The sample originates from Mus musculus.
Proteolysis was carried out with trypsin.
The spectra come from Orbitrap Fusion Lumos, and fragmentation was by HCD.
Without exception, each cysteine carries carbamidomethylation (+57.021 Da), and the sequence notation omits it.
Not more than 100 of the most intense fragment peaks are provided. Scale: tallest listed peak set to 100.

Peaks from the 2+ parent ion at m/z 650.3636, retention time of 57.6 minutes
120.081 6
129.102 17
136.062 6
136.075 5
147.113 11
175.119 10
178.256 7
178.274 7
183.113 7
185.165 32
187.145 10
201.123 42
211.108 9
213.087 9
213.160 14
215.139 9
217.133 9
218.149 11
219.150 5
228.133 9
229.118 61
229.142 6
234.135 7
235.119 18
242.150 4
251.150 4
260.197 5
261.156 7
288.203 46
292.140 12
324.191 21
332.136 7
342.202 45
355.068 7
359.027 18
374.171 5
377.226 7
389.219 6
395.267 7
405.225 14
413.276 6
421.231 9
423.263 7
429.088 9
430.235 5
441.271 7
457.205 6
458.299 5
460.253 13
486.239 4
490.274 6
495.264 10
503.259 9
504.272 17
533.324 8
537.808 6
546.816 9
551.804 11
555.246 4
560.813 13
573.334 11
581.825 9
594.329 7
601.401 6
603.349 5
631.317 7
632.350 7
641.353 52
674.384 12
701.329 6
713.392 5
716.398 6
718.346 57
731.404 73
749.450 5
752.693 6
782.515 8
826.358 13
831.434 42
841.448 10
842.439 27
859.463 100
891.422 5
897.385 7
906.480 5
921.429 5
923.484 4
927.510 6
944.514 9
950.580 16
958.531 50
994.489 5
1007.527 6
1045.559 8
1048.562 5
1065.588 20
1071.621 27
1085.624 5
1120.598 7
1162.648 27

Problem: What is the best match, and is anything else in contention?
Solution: EVLVQGTIGDLR
Reliability: high
Close rivals: none

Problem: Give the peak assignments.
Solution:
y1 175.119
internal VL-28 185.165
internal TI-28 187.145
a2 201.123
b2-18 211.108
internal VL 213.160
internal TI 215.139
internal VQ 228.133
b2 229.118
y2 288.203
b3-18 324.191
b3 342.202
a4 413.276
y8-18^2+ 421.231
b4-18 423.263
y8^2+ 430.235
b4 441.271
y4 460.253
y5 573.334
y6 674.384
y7-18 713.392
y7 731.404
y8-18 841.448
y8-17 842.439
y8 859.463
y9 958.531
y10 1071.621

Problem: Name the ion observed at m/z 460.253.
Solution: Identity of m/z 460.253: y4 - the last 4 residues (GDLR), charge 1+.

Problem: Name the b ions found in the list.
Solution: b2, b3 and b4.